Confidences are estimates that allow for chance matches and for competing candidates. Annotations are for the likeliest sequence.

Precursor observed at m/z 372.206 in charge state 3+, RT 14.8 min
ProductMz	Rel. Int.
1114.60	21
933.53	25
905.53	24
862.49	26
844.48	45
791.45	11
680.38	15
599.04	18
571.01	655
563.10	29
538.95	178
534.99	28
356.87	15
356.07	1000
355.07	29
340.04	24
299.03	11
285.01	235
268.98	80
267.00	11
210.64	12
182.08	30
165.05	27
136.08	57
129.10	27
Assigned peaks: 182.08 y1 +Y; 791.45 b6; 862.49 b7 +A; 933.53 b8 +A; 844.48 b7-H2O; 905.53 a8; 1114.60 prec; 136.08 immonium Y
Proposed sequence: RKYNTKAAY (probable, 90%)
Modifications: none; Calculated mass: 1113.5931 Da; Share of listed intensity explained: 9%; Bonds covered: 3 of 8; From protein: Retinol dehydrogenase 13 (RDH13, Q8NBN7); Location: 192-200; Organism: Homo sapiens; Precursor neutral mass: 1113.596 Da

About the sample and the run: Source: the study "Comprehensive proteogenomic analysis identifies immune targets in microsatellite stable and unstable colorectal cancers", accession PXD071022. The sample was prepared from Homo sapiens. Experimental condition: material: primary tumor tissue (colon); clinical group: colorectal adenocarcinoma; extract: HLA class I peptides (W6/32 immunoprecipitation). Digestion enzyme: none used. Tandem mass spectra were obtained on Orbitrap Ascend.